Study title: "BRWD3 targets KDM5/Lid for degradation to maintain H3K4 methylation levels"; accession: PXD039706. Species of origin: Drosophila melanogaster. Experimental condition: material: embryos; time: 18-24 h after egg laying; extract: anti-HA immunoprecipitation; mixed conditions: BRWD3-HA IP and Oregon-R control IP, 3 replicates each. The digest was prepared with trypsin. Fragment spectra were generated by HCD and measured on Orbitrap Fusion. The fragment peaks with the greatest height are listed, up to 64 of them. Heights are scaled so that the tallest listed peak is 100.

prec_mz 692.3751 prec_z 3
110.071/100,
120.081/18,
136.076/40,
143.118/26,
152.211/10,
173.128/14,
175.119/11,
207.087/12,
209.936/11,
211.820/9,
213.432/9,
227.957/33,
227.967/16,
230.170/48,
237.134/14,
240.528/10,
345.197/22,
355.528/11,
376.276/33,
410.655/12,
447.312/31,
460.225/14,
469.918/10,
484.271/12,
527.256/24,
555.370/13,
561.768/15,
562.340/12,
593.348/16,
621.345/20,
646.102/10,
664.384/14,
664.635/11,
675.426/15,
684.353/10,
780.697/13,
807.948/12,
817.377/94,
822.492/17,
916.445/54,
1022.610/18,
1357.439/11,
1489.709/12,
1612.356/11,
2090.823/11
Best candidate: [TMT6plex]-DDIEDVHSLFLDAK[TMT6plex] - high, 99%
Mods: a TMT 6/10/11-plex tag on the N-terminus and a TMT 6/10/11-plex tag on K14
Chemical formula: C87[13C]8H149N19[15N]2O30
Calculated mass: 2074.0988 Da
Backbone bonds with an ion: 10 of 13
Source protein: RuvB-like helicase 1 (pont, Q9VH07)
Protein's organism: Drosophila melanogaster
Precursor neutral mass: 2074.103 Da
Interpreted peaks: y1 = 376.276, y2 = 447.312, y3 = 562.340, y4 = 675.426, y5 = 822.492, y7 = 1022.610, b1 = 345.197, b2 = 460.225, b5 = 817.377, b6 = 916.445, b7(2+) = 527.256, b8-18(2+) = 561.768, int(VH) = 237.134, imm H = 110.071, imm F = 120.081, tag ion = 230.170